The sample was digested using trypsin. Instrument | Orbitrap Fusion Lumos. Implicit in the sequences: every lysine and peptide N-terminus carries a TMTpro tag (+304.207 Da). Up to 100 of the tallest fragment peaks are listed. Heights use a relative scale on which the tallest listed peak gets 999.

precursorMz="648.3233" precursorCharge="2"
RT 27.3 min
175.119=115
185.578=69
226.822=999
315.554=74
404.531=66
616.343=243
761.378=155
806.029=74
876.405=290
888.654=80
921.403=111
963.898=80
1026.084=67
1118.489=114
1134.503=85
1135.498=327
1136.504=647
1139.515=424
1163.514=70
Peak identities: 175.119 [y1]; 761.378 [y6]; 876.405 [y7]; 921.403 [b5]
Best match: DDQEETVR 0.98
Precursor error: -0.4 ppm
Explained intensity: 16%
Bond coverage: 4 of 7
Observed mass: 1294.632 Da